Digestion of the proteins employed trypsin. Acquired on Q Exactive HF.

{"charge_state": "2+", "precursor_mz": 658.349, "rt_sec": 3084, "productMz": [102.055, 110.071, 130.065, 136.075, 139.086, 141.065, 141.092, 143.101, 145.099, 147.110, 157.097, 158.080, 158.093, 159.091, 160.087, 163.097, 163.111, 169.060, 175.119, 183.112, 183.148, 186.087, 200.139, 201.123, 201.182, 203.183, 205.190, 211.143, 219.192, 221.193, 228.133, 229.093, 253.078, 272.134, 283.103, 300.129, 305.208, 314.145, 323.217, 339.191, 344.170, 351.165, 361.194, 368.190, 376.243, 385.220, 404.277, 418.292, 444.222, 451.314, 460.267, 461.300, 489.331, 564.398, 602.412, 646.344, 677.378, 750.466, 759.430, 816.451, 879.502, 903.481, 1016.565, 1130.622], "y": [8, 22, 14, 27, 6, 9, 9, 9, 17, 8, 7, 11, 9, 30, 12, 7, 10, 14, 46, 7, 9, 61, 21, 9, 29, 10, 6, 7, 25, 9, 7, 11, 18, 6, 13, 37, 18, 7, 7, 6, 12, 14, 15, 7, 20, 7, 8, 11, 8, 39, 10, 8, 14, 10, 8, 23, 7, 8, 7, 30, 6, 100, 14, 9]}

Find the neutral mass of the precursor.
Subtract 1.00728 from the m/z and multiply the result by 2: 1314.683 Da.

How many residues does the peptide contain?
It contains 11 residues.

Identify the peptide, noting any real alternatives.
  ANNISGIWVWR: 0.99

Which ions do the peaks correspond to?
175.119 (y1), 361.194 (y2), 460.267 (y3), 646.344 (y4), 759.430 (y5), 816.451 (y6), 903.481 (y7), 1016.565 (y8), 186.087 (b2), 300.129 (b3), 344.170 (y2-NH3), 169.060 (b2-NH3), 283.103 (b3-NH3), 158.093 (a2), 272.134 (a3), 183.112 (internal-IS-H2O), 200.139 (internal-NI-CO), 201.123 (internal-IS), 228.133 (internal-NI), 229.093 (internal-NN), 444.222 (internal-SGIW), 159.091 (imm(W))

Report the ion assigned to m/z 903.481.
You are looking at y7 at m/z 903.481, which corresponds to the last 7 residues (SGIWVWR), charge 1+.